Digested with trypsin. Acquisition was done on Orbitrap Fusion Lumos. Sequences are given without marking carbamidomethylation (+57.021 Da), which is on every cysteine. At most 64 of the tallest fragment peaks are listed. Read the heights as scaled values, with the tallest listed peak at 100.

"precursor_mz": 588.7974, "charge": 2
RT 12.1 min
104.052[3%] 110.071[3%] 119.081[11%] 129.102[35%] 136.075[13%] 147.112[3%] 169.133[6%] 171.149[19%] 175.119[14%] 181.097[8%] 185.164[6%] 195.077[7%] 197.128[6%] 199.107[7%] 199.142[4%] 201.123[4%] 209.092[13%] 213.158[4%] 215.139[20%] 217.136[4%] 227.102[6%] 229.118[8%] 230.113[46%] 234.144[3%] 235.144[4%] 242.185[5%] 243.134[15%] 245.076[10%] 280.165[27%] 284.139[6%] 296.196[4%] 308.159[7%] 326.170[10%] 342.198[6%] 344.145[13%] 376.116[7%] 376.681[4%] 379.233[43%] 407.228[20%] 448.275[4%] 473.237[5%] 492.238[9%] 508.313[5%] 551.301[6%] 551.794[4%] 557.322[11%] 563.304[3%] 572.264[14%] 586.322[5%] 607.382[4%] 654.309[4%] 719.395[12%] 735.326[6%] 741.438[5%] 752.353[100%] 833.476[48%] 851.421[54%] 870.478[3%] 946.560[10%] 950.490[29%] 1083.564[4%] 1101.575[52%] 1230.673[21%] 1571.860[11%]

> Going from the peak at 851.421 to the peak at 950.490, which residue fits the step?
The residue matching the gap of 99.069 is valine (V), residue mass 99.068.

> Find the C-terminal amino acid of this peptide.
Arginine, written R.

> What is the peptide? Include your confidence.
EPVVYPWMR
Estimated probability: 99%
Other contenders: -

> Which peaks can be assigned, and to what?
752.353 -> y5, 851.421 -> y6, 950.490 -> y7, 407.228 -> b4-H2O, 175.119 -> y1, 572.264 -> y4-NH3, 136.075 -> immonium Y, 209.092 -> b2-H2O, 326.170 -> b3, 492.238 -> y3, 199.107 -> a2, 308.159 -> b3-H2O, 227.102 -> b2, 735.326 -> y5-NH3, 296.196 -> internal PVV, 376.681 -> y5²⁺, 104.052 -> immonium M

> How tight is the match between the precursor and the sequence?
m/z (calc) = 588.7972; error = +0.4 ppm.

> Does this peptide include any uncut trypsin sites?
No missed cleavages.

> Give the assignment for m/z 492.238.
Ion y3 is the peak at m/z 492.238: the last 3 residues (WMR), charge 1+.

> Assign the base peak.
m/z 752.353 = y5; the last 5 residues (YPWMR), charge 1+.